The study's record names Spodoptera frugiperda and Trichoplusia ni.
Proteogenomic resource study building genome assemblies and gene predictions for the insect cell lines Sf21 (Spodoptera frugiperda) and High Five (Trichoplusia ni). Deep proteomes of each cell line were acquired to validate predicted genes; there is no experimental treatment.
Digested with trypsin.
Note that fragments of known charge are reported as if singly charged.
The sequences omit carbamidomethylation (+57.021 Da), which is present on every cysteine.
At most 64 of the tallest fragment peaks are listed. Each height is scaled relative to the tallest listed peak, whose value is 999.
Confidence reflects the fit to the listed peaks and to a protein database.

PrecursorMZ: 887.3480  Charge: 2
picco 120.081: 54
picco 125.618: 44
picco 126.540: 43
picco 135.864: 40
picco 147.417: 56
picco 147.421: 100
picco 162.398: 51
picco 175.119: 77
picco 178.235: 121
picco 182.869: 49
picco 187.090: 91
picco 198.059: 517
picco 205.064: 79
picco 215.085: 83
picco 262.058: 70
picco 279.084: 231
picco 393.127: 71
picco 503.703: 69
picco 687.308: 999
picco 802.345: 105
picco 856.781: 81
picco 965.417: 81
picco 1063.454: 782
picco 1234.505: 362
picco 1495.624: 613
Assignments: 175.12 y1+ +R | 687.31 y5+ | 802.35 y6+ +D | 965.42 y7+ +Y | 1234.51 y10+ +GDP | 1495.62 y13+ +GGF | 279.08 b2+ +MM[Oxidation] | 393.13 b4+ +GG | 215.09 b2-CH4SO+ | 205.06 int. M[Oxidation]G | 120.08 F immonium
Match: MM[Oxidation]GGFGDPYDGYYER, probability 75%; M[Oxidation]MGGFGDPYDGYYER, probability 25%
Source protein: RNA-binding protein lark isoform X1 (LOC113503671, A0A7E5WLF9)
Protein positions: 217-231
Organism: Trichoplusia ni
Precursor neutral mass: 1772.681 Da